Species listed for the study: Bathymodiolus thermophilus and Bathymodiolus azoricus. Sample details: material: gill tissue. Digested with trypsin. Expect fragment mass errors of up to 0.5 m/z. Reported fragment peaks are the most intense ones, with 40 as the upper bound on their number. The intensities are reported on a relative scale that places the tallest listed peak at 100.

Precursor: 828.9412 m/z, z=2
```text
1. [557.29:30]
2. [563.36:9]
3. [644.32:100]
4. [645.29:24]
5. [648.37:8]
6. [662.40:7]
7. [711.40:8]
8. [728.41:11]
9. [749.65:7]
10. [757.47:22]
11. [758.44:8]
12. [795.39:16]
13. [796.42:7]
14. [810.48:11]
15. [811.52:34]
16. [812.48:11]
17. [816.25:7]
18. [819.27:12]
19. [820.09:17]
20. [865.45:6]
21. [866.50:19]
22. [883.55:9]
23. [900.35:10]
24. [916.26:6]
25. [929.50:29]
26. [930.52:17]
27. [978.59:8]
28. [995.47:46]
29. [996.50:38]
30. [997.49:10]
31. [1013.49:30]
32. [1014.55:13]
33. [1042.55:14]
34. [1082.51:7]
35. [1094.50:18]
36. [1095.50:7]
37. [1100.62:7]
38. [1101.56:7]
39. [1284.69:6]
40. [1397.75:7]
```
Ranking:
1. MQLNQLTAISPIDGR (0.99)
PTMs: none
Chemical formula: C70H121N21O23S
Mass error: +0.8 ppm
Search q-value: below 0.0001
Residues the ladder does not order: M1-L3, N4-Q5, T7-A8, P11-R15
Assigned peaks: y5+ at 557.29, y6+ at 644.32, y7+ at 757.47, y9+ at 929.50, y10+ at 1042.55, y12+ at 1284.69, b6+ at 728.41, b8+ at 900.35, b9+ at 1013.49, b10+ at 1100.62, y8-H2O+ at 810.48, b6-NH3+ at 711.40, b9-H2O+ at 995.47, b10-H2O+ at 1082.51, p-H2O++ at 820.09, y6+ M+1 at 645.29, y7+ M+1 at 758.44, y9+ M+1 at 930.52, b9+ M+1 at 1014.55